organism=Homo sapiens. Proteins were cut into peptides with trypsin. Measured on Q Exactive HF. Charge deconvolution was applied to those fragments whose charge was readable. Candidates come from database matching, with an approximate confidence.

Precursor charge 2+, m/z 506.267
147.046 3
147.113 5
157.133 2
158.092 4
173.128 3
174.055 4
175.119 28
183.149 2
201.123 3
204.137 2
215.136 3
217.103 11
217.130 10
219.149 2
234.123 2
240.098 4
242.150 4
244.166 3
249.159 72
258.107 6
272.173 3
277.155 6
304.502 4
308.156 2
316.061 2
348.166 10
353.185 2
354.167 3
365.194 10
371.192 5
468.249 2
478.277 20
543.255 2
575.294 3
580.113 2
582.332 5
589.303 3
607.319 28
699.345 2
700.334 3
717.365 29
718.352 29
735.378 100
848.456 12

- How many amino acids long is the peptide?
  Length: 7 residues.

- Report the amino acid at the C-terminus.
  R (arginine).

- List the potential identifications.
  1. YIQELW[Trp->Kynurenin]R [very likely]

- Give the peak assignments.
  158.092 (y1-NH3); 175.119 (y1); 240.098 (int(QE-H2O)); 242.150 (int(IQ)); 249.159 (a2); 258.107 (int(QE)); 277.155 (b2); 348.166 (y2-NH3); 353.185 (int(IQE-H2O)); 365.194 (y2); 371.192 (int(IQE)); 478.277 (y3); 607.319 (y4); 717.365 (y5-H2O); 718.352 (y5-NH3); 735.378 (y5); 848.456 (y6)

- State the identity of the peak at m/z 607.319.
  What appears at m/z 607.319 is y4, namely the last 4 residues (ELWR), charge 1+.

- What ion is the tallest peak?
  The ion y5 gives the peak at m/z 735.378; it corresponds to the last 5 residues (QELWR), charge 1+.

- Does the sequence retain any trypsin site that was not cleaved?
  None were missed.

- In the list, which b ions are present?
  b2.